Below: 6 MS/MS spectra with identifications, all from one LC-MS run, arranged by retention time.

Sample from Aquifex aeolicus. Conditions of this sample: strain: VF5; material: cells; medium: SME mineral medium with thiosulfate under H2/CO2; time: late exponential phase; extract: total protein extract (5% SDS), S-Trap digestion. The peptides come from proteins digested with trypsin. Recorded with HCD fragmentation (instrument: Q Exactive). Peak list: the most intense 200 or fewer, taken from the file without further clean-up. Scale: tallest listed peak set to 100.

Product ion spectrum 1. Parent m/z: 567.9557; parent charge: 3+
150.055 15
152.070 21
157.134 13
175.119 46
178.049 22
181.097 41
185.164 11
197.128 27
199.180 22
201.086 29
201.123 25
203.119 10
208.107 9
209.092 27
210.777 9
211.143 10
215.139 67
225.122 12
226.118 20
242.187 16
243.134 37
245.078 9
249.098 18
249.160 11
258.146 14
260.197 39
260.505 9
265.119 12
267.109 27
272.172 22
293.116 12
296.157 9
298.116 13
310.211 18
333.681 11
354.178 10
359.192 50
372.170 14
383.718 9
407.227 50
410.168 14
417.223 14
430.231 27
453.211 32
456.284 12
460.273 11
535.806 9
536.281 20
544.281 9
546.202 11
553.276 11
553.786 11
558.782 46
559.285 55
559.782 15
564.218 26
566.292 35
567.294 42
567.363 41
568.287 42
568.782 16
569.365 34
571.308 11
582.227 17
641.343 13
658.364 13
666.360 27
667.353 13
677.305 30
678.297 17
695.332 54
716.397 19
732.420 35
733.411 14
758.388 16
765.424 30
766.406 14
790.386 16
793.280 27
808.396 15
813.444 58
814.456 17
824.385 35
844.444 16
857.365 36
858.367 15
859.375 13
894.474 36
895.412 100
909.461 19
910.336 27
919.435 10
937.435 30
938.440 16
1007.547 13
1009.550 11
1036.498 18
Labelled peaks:
359.192,y3
430.231,y4
666.360,y6
333.681,y6 2+
765.424,y7
894.474,y8
1007.547,y9
267.109,b2
582.227,b5
808.396,b7
937.435,b8
1036.498,b9
249.098,b2-H2O
564.218,b5-H2O
677.305,b6-H2O
790.386,b7-H2O
919.435,b8-H2O
559.285,b10-H2O 2+
938.440,b8 M+1
Putative IDs:
1. EHNNSLLEVVHAPDK [very high]
Calculated mass: 1700.8482 Da
Protein match: Phosphate acyltransferase (plsX, O67186)
Residues whose order the peaks leave open: E1-H2, N3-S5, V10-H11, P13-K15

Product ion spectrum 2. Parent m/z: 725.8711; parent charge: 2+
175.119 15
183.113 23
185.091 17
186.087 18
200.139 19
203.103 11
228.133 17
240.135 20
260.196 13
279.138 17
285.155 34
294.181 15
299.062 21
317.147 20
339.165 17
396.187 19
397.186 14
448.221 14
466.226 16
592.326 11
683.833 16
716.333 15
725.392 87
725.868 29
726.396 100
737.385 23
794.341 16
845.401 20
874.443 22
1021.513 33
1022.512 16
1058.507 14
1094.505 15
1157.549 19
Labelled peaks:
294.181,y2
737.385,y7
874.443,y8
1021.513,y9
317.147,b3
725.868,p 2+
1022.512,y9 M+1
Putative IDs:
1. TSQIFHTGEGVFK [very high]
Calculated mass: 1449.7252 Da
Protein match: Anthranilate synthase component II (trpG, O66825)
Residues whose order the peaks leave open: T1-Q3, T7-V11, F12-K13

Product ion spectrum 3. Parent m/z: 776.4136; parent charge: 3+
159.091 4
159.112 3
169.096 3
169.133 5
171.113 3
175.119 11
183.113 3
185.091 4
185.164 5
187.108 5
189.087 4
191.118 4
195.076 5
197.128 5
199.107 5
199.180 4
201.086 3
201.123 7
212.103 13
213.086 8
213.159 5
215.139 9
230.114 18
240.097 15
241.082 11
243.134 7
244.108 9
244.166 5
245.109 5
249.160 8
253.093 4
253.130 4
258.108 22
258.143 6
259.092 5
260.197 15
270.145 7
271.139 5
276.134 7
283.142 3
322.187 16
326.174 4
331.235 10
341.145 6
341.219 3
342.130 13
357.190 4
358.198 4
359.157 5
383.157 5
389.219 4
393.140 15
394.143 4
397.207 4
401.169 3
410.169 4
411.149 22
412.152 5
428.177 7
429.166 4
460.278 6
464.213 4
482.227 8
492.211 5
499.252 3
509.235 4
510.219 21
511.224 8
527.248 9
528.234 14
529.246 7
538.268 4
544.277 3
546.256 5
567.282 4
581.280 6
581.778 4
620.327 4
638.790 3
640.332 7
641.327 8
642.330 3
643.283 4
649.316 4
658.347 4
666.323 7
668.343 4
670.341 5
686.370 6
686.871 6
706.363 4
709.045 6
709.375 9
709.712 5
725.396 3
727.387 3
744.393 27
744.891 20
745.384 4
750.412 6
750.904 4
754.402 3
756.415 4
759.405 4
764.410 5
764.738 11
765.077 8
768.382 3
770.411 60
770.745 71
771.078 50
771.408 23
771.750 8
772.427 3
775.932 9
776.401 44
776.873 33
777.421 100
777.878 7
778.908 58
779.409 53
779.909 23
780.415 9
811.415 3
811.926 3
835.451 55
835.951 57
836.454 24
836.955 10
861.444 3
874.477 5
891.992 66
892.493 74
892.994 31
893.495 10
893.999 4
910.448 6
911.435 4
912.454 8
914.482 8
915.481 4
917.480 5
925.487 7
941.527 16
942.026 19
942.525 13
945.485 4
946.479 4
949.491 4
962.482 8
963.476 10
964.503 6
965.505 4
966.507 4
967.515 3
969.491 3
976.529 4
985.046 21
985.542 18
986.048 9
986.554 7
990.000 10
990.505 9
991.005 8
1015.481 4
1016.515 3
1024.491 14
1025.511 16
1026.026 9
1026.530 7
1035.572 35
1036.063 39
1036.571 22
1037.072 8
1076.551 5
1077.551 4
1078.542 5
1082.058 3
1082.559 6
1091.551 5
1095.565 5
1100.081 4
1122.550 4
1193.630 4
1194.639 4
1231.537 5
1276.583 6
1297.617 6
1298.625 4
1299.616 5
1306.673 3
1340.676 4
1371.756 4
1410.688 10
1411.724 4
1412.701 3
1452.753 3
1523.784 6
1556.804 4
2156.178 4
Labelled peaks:
260.197,y2
331.235,y3
460.278,y4
914.482,y8
686.370,y12 2+
1556.804,y14
778.908,y14 2+
835.451,y15 2+
891.992,y16 2+
941.527,y17 2+
985.046,y18 2+
1035.572,y19 2+
1100.081,y20 2+
258.108,b2
359.157,b3
658.347,b6
976.529,y18-NH3 2+
240.097,b2-H2O
241.082,b2-NH3
341.145,b3-H2O
342.130,b3-NH3
428.177,b4-H2O
429.166,b4-NH3
527.248,b5-H2O
528.234,b5-NH3
640.332,b6-H2O
754.402,b7-NH3
811.415,b8-NH3
861.444,b16-NH3 2+
925.487,b17-H2O 2+
990.000,b18-H2O 2+
1025.511,b19-H2O 2+
1082.058,b20-H2O 2+
1082.559,b20-NH3 2+
230.114,a2
770.411,p-H2O 3+
159.112,internal SV-CO
169.096,internal SV-H2O
171.113,internal LG
185.164,internal VI-CO
187.108,internal SV
189.087,internal TS
201.086,internal EA
213.159,internal VI
259.092,internal EE
686.871,y12 2+ M+1
770.745,p-H2O 3+ M+1
771.078,p-H2O 3+ M+2
771.408,p-H2O 3+ M+3
779.409,y14 2+ M+1
779.909,y14 2+ M+2
780.415,y14 2+ M+3
835.951,y15 2+ M+1
836.454,y15 2+ M+2
836.955,y15 2+ M+3
892.493,y16 2+ M+1
892.994,y16 2+ M+2
893.495,y16 2+ M+3
915.481,y8 M+1
942.026,y17 2+ M+1
942.525,y17 2+ M+2
985.542,y18 2+ M+1
986.048,y18 2+ M+2
986.554,y18 2+ M+3
990.505,b18-H2O 2+ M+1
991.005,b18-H2O 2+ M+2
Putative IDs:
1. QETSVILGQGMLRPEVEEALK [very high]
Calculated mass: 2326.2202 Da
Protein match: Trigger factor (tig, O67358)
Residues whose order the peaks leave open: G8-Q9, G10-R13, P14-E17, L20-K21

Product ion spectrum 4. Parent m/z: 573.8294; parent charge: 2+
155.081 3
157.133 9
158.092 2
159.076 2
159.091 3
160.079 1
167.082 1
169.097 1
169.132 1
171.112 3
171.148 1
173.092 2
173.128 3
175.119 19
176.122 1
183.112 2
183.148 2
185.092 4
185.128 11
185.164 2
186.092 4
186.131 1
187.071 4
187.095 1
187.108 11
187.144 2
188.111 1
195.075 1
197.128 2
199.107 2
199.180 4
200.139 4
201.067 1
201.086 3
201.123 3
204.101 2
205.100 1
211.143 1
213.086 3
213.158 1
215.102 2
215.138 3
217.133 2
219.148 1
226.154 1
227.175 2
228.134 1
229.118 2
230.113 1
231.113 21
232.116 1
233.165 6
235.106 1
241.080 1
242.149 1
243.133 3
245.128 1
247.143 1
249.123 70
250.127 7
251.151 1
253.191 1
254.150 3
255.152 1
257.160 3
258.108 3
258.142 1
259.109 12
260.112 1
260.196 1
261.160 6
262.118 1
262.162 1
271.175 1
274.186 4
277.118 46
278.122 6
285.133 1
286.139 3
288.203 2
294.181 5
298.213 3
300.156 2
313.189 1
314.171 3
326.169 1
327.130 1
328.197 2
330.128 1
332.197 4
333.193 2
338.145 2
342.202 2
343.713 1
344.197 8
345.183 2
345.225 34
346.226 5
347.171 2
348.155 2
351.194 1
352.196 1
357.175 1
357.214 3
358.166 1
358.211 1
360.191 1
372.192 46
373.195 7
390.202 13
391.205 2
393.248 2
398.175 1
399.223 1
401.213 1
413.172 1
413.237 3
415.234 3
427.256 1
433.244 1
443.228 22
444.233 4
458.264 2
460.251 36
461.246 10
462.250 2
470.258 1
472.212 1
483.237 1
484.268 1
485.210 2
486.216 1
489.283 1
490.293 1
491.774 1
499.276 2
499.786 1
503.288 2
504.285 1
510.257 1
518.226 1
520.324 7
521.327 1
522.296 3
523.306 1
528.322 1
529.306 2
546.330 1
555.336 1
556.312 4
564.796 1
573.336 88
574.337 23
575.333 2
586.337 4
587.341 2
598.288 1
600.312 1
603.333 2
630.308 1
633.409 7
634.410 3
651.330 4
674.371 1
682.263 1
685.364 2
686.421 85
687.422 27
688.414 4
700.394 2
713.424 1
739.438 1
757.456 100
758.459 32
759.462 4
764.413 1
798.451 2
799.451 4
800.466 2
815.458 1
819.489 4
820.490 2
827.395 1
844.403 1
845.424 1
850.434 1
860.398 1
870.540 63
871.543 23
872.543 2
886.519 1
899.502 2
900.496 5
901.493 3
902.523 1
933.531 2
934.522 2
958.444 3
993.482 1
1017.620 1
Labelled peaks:
175.119,y1
274.186,y2
345.225,y3
460.251,y4
686.421,y6
343.713,y6 2+
757.456,y7
870.540,y8
277.118,b2
390.202,b3
158.092,y1-NH3
257.160,y2-NH3
328.197,y3-NH3
427.256,y8-NH3 2+
259.109,b2-H2O
372.192,b3-H2O
443.228,b4-H2O
556.312,b5-H2O
249.123,a2
157.133,internal LA-CO
159.076,internal DA-CO
171.112,internal AV
185.128,internal LA
187.071,internal DA
199.180,internal LL-CO
201.123,internal LD-CO
227.175,internal LL
229.118,internal LD
233.165,internal FL-CO
261.160,internal FL
286.139,internal DAV
298.213,internal LAL
300.156,internal LDA
332.197,internal FLA
342.202,internal LLD
399.223,internal LDAV
413.237,internal ALLD
176.122,y1 M+1
186.131,internal LA M+1
250.127,a2 M+1
260.112,b2-H2O M+1
262.162,internal FL M+1
278.122,b2 M+1
346.226,y3 M+1
373.195,b3-H2O M+1
391.205,b3 M+1
444.233,b4-H2O M+1
687.422,y6 M+1
758.459,y7 M+1
759.462,y7 M+2
871.543,y8 M+1
872.543,y8 M+2
Putative IDs:
1. EFLALLDAVR [very high]
Calculated mass: 1145.6445 Da
Protein match: Dihydropteroate synthase (folP, O67448)
Residues whose order the peaks leave open: E1-F2
Probable co-eluting peptide: MTLHFVDNLEEVFK, charge 3, m/z 574.62; its peaks: y2 294.181, y3 393.248, b4 483.237, b5 630.308, y5 651.330, b7 844.403, b8 958.444, y8 993.482

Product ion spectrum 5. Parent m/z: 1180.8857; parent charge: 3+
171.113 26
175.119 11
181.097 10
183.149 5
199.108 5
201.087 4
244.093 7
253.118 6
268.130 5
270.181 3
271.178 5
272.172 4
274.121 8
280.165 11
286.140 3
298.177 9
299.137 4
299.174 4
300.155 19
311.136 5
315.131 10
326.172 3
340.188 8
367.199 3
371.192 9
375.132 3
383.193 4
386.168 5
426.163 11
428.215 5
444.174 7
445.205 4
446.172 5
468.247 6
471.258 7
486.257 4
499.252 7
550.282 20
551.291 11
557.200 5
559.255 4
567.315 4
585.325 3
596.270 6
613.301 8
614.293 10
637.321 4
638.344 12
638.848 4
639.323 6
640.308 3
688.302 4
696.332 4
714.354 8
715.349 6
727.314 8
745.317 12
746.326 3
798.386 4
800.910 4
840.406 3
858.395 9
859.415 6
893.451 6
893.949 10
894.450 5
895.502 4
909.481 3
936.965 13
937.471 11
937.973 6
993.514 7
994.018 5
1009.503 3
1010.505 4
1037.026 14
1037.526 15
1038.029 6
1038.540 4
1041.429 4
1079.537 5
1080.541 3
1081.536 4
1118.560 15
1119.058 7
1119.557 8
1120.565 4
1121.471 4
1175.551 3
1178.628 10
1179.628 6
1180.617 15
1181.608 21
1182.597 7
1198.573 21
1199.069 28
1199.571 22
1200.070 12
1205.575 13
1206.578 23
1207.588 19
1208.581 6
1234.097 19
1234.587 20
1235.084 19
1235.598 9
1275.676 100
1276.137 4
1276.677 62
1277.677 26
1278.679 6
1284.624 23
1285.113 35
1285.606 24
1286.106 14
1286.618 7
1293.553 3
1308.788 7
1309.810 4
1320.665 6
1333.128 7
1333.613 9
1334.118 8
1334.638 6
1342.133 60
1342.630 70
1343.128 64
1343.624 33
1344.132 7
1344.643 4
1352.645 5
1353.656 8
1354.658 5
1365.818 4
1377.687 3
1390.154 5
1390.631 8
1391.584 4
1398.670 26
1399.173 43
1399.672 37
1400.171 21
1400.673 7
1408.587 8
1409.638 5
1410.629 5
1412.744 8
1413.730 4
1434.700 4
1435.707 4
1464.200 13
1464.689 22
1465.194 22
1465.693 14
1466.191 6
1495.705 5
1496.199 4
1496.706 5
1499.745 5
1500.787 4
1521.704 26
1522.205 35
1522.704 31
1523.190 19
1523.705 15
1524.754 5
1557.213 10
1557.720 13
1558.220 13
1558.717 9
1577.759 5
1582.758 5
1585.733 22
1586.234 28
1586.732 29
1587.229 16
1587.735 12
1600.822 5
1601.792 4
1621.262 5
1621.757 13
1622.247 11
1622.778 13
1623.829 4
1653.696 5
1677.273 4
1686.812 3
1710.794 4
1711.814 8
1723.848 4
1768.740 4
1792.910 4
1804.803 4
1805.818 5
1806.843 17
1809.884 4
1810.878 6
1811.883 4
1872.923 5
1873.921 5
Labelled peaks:
175.119,y1
895.502,y7
1178.628,y10
1275.676,y11
638.344,y11 2+
1412.744,y12
1499.745,y13
1600.822,y14
800.910,y14 2+
893.451,y16 2+
1872.923,y17
936.965,y17 2+
993.514,y18 2+
1037.026,y19 2+
1118.560,y20 2+
1198.573,y21 2+
1234.097,y22 2+
1284.624,y23 2+
1342.133,y24 2+
1398.670,y25 2+
1464.200,y26 2+
1521.704,y27 2+
1557.213,y28 2+
1585.733,y29 2+
1621.262,y30 2+
171.113,b2
300.155,b3
371.192,b4
428.215,b5
499.252,b6
745.317,b8
858.395,b9
271.178,y2-NH3
1333.128,y24-H2O 2+
1333.613,y24-NH3 2+
1390.154,y25-NH3 2+
1677.273,y31-NH3 2+
596.270,b7-H2O
727.314,b8-H2O
840.406,b9-H2O
471.258,a6
201.087,internal EA
244.093,internal GAD
315.131,internal AGAD
375.132,internal GADM
638.848,y11 2+ M+1
746.326,b8 M+1
893.949,y16 2+ M+1
894.450,y16 2+ M+2
937.471,y17 2+ M+1
937.973,y17 2+ M+2
994.018,y18 2+ M+1
1037.526,y19 2+ M+1
1038.029,y19 2+ M+2
1038.540,y19 2+ M+3
1119.058,y20 2+ M+1
1119.557,y20 2+ M+2
1179.628,y10 M+1
1199.069,y21 2+ M+1
1199.571,y21 2+ M+2
1200.070,y21 2+ M+3
1276.677,y11 M+1
1277.677,y11 M+2
1278.679,y11 M+3
1334.118,y24-NH3 2+ M+1
1342.630,y24 2+ M+1
1343.128,y24 2+ M+2
1343.624,y24 2+ M+3
1399.173,y25 2+ M+1
1399.672,y25 2+ M+2
1400.171,y25 2+ M+3
1522.205,y27 2+ M+1
1522.704,y27 2+ M+2
1557.720,y28 2+ M+1
1558.220,y28 2+ M+2
1558.717,y28 2+ M+3
1586.234,y29 2+ M+1
1586.732,y29 2+ M+2
1587.229,y29 2+ M+3
1621.757,y30 2+ M+1
1622.247,y30 2+ M+2
1873.921,y17 M+1
Putative IDs:
1. GIEAGADMIDTAC(+57.02)YSLSGQTSHPPGETMIYVLR [very high]
Calculated mass: 3539.6371 Da
Protein match: Oxaloacetate decarboxylase alpha chain (oadA, O67544)
Residues whose order the peaks leave open: G1-I2, G18-Q19, P24-E26, T27-L32

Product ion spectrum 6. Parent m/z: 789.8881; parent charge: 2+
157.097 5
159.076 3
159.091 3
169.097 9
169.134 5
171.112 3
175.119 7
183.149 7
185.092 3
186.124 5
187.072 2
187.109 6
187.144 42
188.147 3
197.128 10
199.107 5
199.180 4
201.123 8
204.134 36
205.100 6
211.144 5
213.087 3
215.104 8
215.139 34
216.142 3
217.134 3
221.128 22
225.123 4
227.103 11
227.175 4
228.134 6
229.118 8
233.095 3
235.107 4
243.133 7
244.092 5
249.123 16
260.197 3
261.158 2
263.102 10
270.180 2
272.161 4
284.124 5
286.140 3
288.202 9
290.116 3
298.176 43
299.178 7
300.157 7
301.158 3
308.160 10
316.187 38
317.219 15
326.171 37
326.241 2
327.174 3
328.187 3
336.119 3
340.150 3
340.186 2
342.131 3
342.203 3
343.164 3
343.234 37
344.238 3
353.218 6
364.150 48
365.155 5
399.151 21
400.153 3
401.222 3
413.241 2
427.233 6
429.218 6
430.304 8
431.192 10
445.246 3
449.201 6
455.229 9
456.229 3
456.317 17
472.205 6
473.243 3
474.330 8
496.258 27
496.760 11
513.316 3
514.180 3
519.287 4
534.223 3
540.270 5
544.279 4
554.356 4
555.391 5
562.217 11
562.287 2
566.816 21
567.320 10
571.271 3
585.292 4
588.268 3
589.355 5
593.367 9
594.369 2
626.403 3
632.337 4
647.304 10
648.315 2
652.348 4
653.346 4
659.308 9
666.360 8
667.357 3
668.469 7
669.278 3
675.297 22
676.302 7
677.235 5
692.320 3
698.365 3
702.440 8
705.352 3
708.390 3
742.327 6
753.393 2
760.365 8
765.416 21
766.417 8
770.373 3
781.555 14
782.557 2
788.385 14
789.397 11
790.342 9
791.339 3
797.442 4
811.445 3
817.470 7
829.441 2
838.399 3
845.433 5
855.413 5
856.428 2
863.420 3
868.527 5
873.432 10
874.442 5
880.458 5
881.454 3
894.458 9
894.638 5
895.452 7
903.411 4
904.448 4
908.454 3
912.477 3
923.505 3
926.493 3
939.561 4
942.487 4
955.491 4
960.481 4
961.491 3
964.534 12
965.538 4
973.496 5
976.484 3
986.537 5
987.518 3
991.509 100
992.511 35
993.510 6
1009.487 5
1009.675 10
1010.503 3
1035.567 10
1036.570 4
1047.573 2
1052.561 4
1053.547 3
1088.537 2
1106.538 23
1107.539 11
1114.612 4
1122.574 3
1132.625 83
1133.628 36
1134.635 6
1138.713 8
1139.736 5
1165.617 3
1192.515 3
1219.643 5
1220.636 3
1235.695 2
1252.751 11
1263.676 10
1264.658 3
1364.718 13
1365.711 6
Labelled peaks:
204.134,y2
317.219,y3
430.304,y4
593.367,y5
708.390,y6
765.416,y7
894.458,y8
991.509,y9
496.258,y9 2+
1106.538,y10
225.123,b2
326.171,b3
473.243,b4
588.268,b5
186.124,y2-H2O
187.109,y2-NH3
973.496,y9-H2O
1088.537,y10-H2O
308.160,b3-H2O
455.229,b4-H2O
197.128,a2
298.176,a3
445.246,a4
284.124,internal PEG
336.119,internal GDY
342.131,internal DPE
364.150,internal TFD
399.151,internal DPEG
449.201,internal GDYL
562.217,internal PEGDY
675.297,internal PEGDYL
299.178,a3 M+1
327.174,b3 M+1
365.155,internal TFD M+1
400.153,internal DPEG M+1
456.229,b4-H2O M+1
496.760,y9 2+ M+1
594.369,y5 M+1
676.302,internal PEGDYL M+1
766.417,y7 M+1
992.511,y9 M+1
993.510,y9 M+2
1107.539,y10 M+1
Putative IDs:
1. (-17.03)-QITFDPEGDYLIGK [very high]
Calculated mass: 1577.7613 Da
Protein match: Orotate phosphoribosyltransferase (pyrE, O67742)
Residues whose order the peaks leave open: Q1-I2, G13-K14
Probable co-eluting peptide: VEAILEGLTPFFNK, charge 2, m/z 789.43; its peaks: b2 229.118, y2 261.158, b3 300.157, b4 413.241, y5 652.348, y6 753.393, y8 923.505